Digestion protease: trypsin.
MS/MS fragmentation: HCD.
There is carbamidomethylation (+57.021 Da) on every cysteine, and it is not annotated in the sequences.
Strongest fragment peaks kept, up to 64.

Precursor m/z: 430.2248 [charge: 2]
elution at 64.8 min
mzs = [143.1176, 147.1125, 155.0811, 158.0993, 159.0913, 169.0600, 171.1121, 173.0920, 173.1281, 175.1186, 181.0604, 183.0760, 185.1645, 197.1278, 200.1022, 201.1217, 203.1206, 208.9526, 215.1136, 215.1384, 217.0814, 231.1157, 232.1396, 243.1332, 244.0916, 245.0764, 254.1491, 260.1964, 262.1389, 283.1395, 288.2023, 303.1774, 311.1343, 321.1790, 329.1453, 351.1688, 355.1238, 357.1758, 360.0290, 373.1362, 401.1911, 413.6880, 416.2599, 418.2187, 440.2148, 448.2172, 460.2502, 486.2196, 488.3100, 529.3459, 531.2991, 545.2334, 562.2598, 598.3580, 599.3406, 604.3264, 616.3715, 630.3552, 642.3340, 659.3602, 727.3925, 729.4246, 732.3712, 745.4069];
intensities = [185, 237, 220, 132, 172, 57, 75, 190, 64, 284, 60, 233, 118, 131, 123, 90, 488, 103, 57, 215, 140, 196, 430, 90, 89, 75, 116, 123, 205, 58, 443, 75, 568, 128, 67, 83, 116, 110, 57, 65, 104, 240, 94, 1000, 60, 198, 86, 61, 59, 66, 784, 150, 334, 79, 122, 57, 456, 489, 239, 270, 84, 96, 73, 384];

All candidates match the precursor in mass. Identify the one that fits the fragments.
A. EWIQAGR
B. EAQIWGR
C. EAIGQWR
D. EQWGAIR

Answer: B
Matched b and y ions: 3 for A, 6 for B, 2 for C and 3 for D.

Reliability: very high
Labelled peaks:
immonium W 159.09
a2 173.09
y1 175.12
b2-H2O 183.08
y2-NH3 215.11
y2 232.14
b3-H2O 311.13
b3 329.15
y3-NH3 401.19
y3 418.22
y4 531.30
y5-NH3 642.33
y5 659.36